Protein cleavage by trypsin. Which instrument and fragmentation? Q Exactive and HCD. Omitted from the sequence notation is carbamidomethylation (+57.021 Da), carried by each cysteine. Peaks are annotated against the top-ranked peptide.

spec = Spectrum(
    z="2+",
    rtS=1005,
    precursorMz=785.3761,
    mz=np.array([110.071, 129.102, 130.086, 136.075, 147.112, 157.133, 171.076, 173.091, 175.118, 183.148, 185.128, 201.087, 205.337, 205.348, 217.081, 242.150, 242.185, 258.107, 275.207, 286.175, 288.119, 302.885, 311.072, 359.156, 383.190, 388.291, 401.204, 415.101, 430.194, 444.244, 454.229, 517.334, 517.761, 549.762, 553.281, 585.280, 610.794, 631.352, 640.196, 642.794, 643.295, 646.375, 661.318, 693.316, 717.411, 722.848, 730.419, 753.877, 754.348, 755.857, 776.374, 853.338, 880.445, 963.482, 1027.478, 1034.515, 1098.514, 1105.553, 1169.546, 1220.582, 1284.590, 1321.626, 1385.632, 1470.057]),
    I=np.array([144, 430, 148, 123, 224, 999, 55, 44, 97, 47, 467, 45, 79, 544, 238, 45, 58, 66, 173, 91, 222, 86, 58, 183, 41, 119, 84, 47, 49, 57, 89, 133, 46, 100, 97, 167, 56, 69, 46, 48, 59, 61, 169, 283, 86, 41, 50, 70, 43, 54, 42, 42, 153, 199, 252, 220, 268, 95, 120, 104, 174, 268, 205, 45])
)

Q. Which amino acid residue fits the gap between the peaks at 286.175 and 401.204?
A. The step is 115.029; aspartate (D) has residue mass 115.027 and matches it.

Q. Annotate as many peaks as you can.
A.
147.112 y1
275.207 y2
388.291 y3
517.334 y4
646.375 y5
717.411 y6
880.445 y7
1027.478 y8
1098.514 y9
549.762 y9++
1169.546 y10
585.280 y10++
642.794 y11++
1385.632 y12
693.316 y12++
185.128 b2
286.175 b3
401.204 b4
853.338 b8
129.102 y1-H2O
130.086 y1-NH3
963.482 y8-CH4SO
1034.515 y9-CH4SO
517.761 y9-CH4SO++
1105.553 y10-CH4SO
553.281 y10-CH4SO++
1220.582 y11-CH4SO
610.794 y11-CH4SO++
1321.626 y12-CH4SO
661.318 y12-CH4SO++
383.190 b4-H2O
454.229 b5-H2O
157.133 a2
776.374 p-H2O++
173.091 internal AE-CO
201.087 internal AE
217.081 internal TD
242.185 internal LK
258.107 internal DAA
288.119 internal TDA
311.072 internal M[+15.9949]M[+31.9898]
359.156 internal TDAA
643.295 y11++ isotope

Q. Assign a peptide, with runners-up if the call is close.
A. AITDAAM[+15.9949]M[+31.9898]AEELKK
Confidence in the match: fairly high

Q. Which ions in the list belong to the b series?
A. b2, b3, b4 and b8.

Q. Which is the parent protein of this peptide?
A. Myosin-2 (Myh2, G3UW82), residues 1765 to 1778 (shared; other genes: 8).

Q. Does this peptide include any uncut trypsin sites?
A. No cut occurred after K13, so the count is 1.